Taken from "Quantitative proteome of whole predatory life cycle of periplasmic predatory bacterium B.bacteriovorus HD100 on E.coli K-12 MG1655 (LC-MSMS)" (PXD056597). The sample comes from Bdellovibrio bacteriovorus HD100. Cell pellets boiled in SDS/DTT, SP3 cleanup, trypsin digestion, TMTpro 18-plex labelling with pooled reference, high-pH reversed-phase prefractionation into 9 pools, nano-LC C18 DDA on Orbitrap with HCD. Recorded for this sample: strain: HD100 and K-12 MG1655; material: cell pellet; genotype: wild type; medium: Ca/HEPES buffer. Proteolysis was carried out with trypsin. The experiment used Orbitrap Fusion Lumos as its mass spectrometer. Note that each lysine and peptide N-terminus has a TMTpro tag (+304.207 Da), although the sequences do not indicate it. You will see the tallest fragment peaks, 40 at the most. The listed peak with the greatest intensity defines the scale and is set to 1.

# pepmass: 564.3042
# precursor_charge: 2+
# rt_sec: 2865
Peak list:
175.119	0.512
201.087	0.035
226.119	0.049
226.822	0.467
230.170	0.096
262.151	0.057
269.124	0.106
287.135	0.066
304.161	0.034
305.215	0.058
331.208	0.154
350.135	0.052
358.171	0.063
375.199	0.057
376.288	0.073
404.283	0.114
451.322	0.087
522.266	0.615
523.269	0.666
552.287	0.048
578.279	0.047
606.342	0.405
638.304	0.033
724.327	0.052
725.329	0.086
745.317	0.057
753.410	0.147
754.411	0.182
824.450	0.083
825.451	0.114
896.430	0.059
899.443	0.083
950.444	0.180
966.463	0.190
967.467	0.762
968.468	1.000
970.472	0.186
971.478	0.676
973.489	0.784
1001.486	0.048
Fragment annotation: y(1) +R = 175.119, y(2) +E = 304.161, y(3) +A = 375.199, y(4) +F = 522.266, y(6) +SD = 724.327, b(1) +V = 404.283, b(3) +SD = 606.342, b(4) +F = 753.410, b(5) +A = 824.450, y(2)-NH3 = 287.135, y(3)-NH3 = 358.171, a(1) = 376.288, int. SDF = 350.135, tag ion = 305.215
Proposed peptide: VSDFAER
How sure: firm
Other contenders: none in contention
Mods: only the fixed ones | Elemental formula: C43[13C]7H79N11[15N]2O16 | Intensity explained: 27% | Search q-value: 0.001 | Observed mass: 1126.594 Da